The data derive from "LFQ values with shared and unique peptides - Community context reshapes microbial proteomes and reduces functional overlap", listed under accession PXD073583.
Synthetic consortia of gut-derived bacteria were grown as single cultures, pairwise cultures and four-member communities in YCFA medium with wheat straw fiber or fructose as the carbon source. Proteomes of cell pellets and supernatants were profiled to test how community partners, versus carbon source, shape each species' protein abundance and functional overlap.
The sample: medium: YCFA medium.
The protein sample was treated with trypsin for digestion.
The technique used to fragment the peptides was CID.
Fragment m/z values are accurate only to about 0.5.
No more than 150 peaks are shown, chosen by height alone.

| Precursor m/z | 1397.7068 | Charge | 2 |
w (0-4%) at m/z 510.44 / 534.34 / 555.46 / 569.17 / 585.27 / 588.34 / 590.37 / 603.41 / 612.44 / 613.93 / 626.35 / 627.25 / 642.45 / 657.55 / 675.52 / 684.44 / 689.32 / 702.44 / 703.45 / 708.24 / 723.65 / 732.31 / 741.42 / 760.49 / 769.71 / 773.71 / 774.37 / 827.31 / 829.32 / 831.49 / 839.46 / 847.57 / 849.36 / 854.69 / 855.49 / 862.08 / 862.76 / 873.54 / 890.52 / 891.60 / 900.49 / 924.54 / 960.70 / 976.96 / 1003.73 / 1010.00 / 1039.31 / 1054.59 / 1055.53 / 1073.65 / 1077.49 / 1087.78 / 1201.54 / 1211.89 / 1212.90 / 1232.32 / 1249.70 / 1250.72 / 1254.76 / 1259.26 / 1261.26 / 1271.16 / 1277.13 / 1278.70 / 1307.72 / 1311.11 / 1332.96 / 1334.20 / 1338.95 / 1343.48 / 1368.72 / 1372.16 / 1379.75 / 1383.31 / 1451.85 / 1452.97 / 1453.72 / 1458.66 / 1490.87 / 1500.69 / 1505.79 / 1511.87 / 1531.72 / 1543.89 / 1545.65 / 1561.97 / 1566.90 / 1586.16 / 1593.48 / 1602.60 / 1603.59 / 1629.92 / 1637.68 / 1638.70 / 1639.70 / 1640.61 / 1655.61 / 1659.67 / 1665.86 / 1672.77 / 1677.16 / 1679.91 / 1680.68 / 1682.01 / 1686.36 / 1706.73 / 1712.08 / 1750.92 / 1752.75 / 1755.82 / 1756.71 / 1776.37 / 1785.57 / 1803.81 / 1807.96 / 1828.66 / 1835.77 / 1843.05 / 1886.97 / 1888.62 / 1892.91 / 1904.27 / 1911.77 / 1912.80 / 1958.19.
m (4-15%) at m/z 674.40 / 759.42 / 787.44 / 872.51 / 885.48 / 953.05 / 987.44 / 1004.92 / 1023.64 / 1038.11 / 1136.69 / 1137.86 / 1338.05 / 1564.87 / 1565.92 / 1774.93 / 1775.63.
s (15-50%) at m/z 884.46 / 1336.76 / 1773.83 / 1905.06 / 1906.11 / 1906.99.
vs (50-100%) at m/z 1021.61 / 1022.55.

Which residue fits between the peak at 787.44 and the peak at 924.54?
The step is 137.10; histidine (H) has residue mass 137.06 and matches it.

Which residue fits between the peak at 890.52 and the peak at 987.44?
The residue matching the gap of 96.92 is proline (P), residue mass 97.05.

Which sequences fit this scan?
1) SGEVFTVGIPQDLDSLDPHIAQAAGTR	0.99

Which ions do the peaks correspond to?
674.40 [y7]; 675.52 [y7 13C]; 702.44 [b7-H2O]; 703.45 [b7-H2O 13C]; 759.42 [b8-H2O]; 760.49 [b8-H2O 13C]; 787.44 [y8]; 872.51 [b9-H2O]; 873.54 [b9-H2O 13C]; 890.52 [b9]; 891.60 [b9 13C]; 924.54 [y9]; 953.05 [y18 2+]; 987.44 [b10]; 1021.61 [y10]; 1022.55 [y10 13C]; 1038.11 [y20 2+]; 1136.69 [y11]; 1336.76 [y13]; 1458.66 [b14]; 1564.87 [y15]; 1565.92 [y15 13C]; 1773.83 [b17]; 1774.93 [b17 13C]; 1905.06 [y18]; 1906.11 [y18 13C]

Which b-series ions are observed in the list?
b9, b10, b14 and b17.

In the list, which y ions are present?
y7, y8, y9, y10, y11, y13, y15, y18 and y20.

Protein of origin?
Peptide/nickel transport system substrate-binding protein (SAMN02745229_00618, A0A1M5TTC9, Butyrivibrio fibrisolvens), residues 36 to 62.

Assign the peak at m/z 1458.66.
m/z 1458.66: b14, the first 14 residues (SGEVFTVGIPQDLD), charge 1+.